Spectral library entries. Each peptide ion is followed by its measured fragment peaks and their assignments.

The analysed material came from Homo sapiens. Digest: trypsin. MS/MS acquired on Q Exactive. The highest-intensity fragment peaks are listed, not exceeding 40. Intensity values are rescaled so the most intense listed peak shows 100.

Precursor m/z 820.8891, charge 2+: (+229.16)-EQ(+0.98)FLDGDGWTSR
110.071 [20]
120.080 [15] imm. F
136.075 [11]
158.091 [14] y1-NH3
159.091 [27] imm. W
170.080 [16]
173.149 [9]
175.118 [43] y1
179.036 [10]
186.086 [9]
186.152 [9]
198.075 [51]
201.122 [9]
202.070 [19]
230.065 [56]
230.169 [100] whole tag
244.107 [13] int(GW)
245.124 [12] y2-NH3
331.217 [18] a1
343.149 [23]
346.171 [18] y3-NH3
359.210 [31] b1
376.274 [65]
460.259 [15] a2
488.252 [29] b2
491.301 [22]
604.386 [9]
605.387 [12]
606.296 [76] y5
635.323 [27] b3
676.425 [13]
748.405 [15] b4
778.344 [51] y7
863.428 [39] b5
878.477 [9]
965.515 [12]
1035.474 [18] b7
1080.542 [9]
1153.517 [10] y10
1486.649 [13]
Match confidence: very high